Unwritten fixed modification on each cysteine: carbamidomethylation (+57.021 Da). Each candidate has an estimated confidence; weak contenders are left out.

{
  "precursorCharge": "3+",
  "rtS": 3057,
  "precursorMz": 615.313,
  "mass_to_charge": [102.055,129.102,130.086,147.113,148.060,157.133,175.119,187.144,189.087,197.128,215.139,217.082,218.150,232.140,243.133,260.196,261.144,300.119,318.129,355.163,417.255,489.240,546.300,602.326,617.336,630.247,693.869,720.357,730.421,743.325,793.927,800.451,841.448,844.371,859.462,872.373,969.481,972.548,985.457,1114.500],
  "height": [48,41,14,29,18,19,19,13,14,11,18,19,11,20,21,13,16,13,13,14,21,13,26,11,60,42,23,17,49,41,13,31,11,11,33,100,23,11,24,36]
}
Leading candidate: (fo)-SNRDELELELAENRK
Assignment confidence: 80%
Other candidates: none
Precursor neutral mass: 1842.917 Da
Identified fragments: 147.113 = y1, 417.255 = y3, 546.300 = y4, 617.336 = y5, 730.421 = y6, 859.462 = y7, 972.548 = y8, 630.247 = b5, 743.325 = b6, 872.373 = b7, 985.457 = b8, 1114.500 = b9, 129.102 = y1-H2O, 130.086 = y1-NH3, 841.448 = y7-H2O, 215.139 = internal EL-CO, 243.133 = internal EL, 102.055 = imm(E)

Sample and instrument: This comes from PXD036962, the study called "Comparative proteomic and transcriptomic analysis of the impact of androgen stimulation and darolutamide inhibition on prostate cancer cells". The material is from Homo sapiens. Sample details: strain: VCaP; material: prostate cancer cell line. Cleaved with trypsin. Fragmentation was carried out by HCD, with Q Exactive Plus as the instrument.